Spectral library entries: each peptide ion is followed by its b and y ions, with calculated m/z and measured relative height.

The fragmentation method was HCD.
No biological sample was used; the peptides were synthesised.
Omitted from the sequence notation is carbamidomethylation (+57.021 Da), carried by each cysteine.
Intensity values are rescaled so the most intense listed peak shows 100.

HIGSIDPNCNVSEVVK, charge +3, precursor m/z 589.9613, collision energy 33
[147.113 27.0] (y1), [173.128 5.0] (y3 2+), [246.181 20.0] (y2), [251.150 30.0] (b2), [308.172 2.0] (b3), [312.161 2.0] (b6 2+), [345.250 6.0] (y3), [360.687 4.0] (b7 2+), [395.204 12.0] (b4), [417.709 4.0] (b8 2+),
[467.737 4.0] (y8 2+), [474.292 5.0] (y4), [497.724 4.0] (b9 2+), [508.288 13.0] (b5), [561.324 38.0] (y5), [573.285 20.0] (y10 2+), [604.280 2.0] (b11 2+), [623.315 100.0] (b6), [660.393 18.0] (y6), [720.367 4.0] (b7),
[774.436 22.0] (y7), [811.386 2.0] (b15 2+), [834.410 12.0] (b8), [934.466 17.0] (y8), [1048.509 6.0] (y9), [1108.484 2.0] (b10), [1145.562 1.0] (y10)

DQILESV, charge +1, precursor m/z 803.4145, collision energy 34
[118.086 2.0] (y1), [205.118 6.0] (y2), [244.093 100.0] (b2), [357.177 45.0] (b3), [470.261 5.0] (b4)

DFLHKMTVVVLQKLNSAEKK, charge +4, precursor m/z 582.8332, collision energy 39
[147.113 100.0] (y1), [263.103 39.0] (b2), [275.208 48.0] (y2), [404.250 10.0] (y3), [459.274 20.0] (y8 2+), [475.287 14.0] (y4), [486.752 13.0] (b8 2+), [513.246 27.0] (b4), [523.304 16.0] (y9 2+), [536.286 9.0] (b9 2+),
[562.320 28.0] (y5), [579.846 55.0] (y10 2+), [629.380 48.0] (y11 2+), [641.341 24.0] (b5), [676.362 36.0] (y6), [678.914 21.0] (y12 2+), [789.446 60.0] (y7), [873.429 16.0] (b7), [917.541 46.0] (y8), [972.497 11.0] (b8),
[1045.600 18.0] (y9), [1071.566 9.0] (b9), [1158.684 13.0] (y10)

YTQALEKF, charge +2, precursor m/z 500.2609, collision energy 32
[166.086 84.0] (y1), [265.118 59.0] (b2), [294.181 100.0] (y2), [393.177 13.0] (b3), [423.224 40.0] (y3), [464.214 17.0] (b4), [536.308 45.0] (y4), [607.345 74.0] (y5), [735.404 73.0] (y6), [836.451 92.0] (y7)

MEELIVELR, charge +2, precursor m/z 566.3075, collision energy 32
[175.119 21.0] (y1), [261.090 69.0] (b2), [288.203 35.0] (y2), [390.133 54.0] (b3), [417.246 21.0] (y3), [503.217 14.0] (b4), [516.314 68.0] (y4), [629.398 89.0] (y5), [742.482 52.0] (y6), [871.525 100.0] (y7),
[1000.567 36.0] (y8)

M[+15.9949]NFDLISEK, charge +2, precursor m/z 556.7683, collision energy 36
[147.113 46.0] (y1), [262.086 30.0] (b2), [276.155 16.0] (y2), [295.181 2.0] (y5 2+), [363.187 100.0] (y3), [409.154 8.0] (b3), [476.271 33.0] (y4), [524.181 8.0] (b4), [589.356 30.0] (y5), [637.265 3.0] (b5),
[704.383 39.0] (y6), [851.451 26.0] (y7), [965.494 8.0] (y8)

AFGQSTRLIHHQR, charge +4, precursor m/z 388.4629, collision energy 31
[175.119 14.0] (y1), [219.113 6.0] (b2), [220.622 22.0] (y3 2+), [289.151 15.0] (y4 2+), [303.178 14.0] (y2), [345.693 2.0] (y5 2+), [383.220 3.0] (y9 3+), [402.235 2.0] (y6 2+), [425.906 4.0] (y10 3+), [440.236 42.0] (y3),
[444.913 46.0] (y11 3+), [480.286 2.0] (y7 2+), [493.936 9.0] (y12 3+), [530.810 10.0] (y8 2+), [574.326 100.0] (y9 2+), [577.295 28.0] (y4), [638.355 18.0] (y10 2+), [666.866 59.0] (y11 2+), [690.379 4.0] (y5), [803.464 3.0] (y6)

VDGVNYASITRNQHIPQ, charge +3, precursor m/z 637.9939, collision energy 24
[147.076 5.0] (y1), [215.103 26.0] (b2), [244.129 100.0] (y2), [272.124 19.0] (b3), [357.213 4.0] (y3), [371.193 8.0] (b4), [485.235 2.0] (b5), [497.265 1.0] (y8 2+), [597.323 6.0] (y10 2+), [632.841 18.0] (y11 2+),
[648.299 1.0] (b6), [714.373 15.0] (y12 2+), [771.395 57.0] (y13 2+), [778.384 16.0] (b14 2+), [820.929 10.0] (y14 2+), [834.926 17.0] (b15 2+), [849.440 47.0] (y15 2+), [906.953 37.0] (y16 2+), [993.522 1.0] (y8)

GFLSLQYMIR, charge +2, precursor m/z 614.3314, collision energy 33
[175.119 13.0] (y1), [205.097 39.0] (b2), [288.203 7.0] (y2), [318.181 11.0] (b3), [405.213 7.0] (b4), [412.228 2.0] (y6 2+), [419.243 10.0] (y3), [582.307 31.0] (y4), [710.365 49.0] (y5), [823.449 35.0] (y6),
[910.482 100.0] (y7), [1023.566 26.0] (y8)

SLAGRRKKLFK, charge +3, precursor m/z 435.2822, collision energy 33
[147.113 39.3] (y1), [201.123 17.9] (b2), [294.181 16.1] (y2), [321.196 5.4] (b6 2+), [385.243 7.1] (b7 2+), [449.291 30.3] (b8 2+), [485.283 3.6] (b5), [505.833 30.3] (b9 2+), [516.843 3.6] (y8 2+), [552.362 53.6] (y9 2+),
[579.367 100.0] (b10 2+), [608.904 8.9] (y10 2+), [769.479 3.6] (b7)

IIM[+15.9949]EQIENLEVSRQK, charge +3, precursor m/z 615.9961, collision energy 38
[147.113 27.0] (y1), [227.175 40.0] (b2), [275.171 10.0] (y2), [374.211 26.0] (b3), [431.272 4.0] (y3), [487.275 4.0] (y8 2+), [503.253 4.0] (b4), [518.305 61.0] (y4), [551.796 5.0] (y9 2+), [608.338 14.0] (y10 2+),
[617.373 100.0] (y5), [631.312 18.0] (b5), [672.367 4.0] (y11 2+), [736.889 5.0] (y12 2+), [744.396 9.0] (b6), [746.416 97.0] (y6), [810.406 12.0] (y13 2+), [859.500 35.0] (y7), [973.543 61.0] (y8), [1102.585 72.0] (y9),
[1215.669 33.0] (y10), [1343.728 11.0] (y11)

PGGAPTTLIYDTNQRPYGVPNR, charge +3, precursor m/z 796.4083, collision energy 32
[155.081 10.9] (b2), [175.119 8.7] (y1), [212.103 52.2] (b3), [283.140 43.5] (b4), [380.193 3.3] (b5), [386.215 9.8] (y3), [481.241 1.1] (b6), [542.305 2.2] (y5), [600.815 2.2] (y10 2+), [651.339 43.5] (y11 2+),
[695.372 1.1] (b8), [708.853 6.5] (y12 2+), [790.384 23.9] (y13 2+), [802.421 14.1] (y7), [846.926 26.1] (y14 2+), [903.468 18.5] (y15 2+), [953.992 19.6] (y16 2+), [1004.516 16.3] (y17 2+), [1053.042 100.0] (y18 2+), [1088.561 4.3] (y19 2+),
[1117.072 9.8] (y20 2+), [1145.582 23.9] (y21 2+), [1301.671 2.2] (y11)